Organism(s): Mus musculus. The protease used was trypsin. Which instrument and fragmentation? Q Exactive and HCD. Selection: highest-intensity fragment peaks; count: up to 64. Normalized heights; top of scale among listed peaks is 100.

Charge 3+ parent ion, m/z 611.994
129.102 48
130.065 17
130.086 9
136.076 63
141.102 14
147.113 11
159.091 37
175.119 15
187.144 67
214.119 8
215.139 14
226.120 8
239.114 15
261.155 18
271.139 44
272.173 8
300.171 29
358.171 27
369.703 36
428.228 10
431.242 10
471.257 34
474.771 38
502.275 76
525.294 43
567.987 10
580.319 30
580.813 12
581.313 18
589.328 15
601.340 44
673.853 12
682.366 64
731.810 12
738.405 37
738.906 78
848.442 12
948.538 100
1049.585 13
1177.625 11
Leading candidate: DK[+114.0429]LWQTPLHVAAANR [high]
PTMs: a diglycine remnant of ubiquitin on K2
Monoisotopic mass: 1832.9646 Da
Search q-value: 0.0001
Protein: Serine/threonine-protein phosphatase 6 regulatory ankyrin repeat subunit C (Ankrd52, Q8BTI7)
Location: 104-118
Species: Mus musculus
Observed mass: 1832.960 Da
Order not fixed by the main ion series: D1-K2, P7-L8, A12-N14
Ion assignments:
mz,ion
175.119,y1
431.242,y4
502.275,y5
601.340,y6
738.405,y7
369.703,y7 2+
948.538,y9
474.771,y9 2+
1049.585,y10
525.294,y10 2+
589.328,y11 2+
682.366,y12 2+
738.906,y13 2+
358.171,b2
471.257,b3
580.319,y11-H2O 2+
580.813,y11-NH3 2+
673.853,y12-NH3 2+
214.119,int AAA
272.173,int LW-CO
300.171,int LW
428.228,int LWQ
159.091,imm W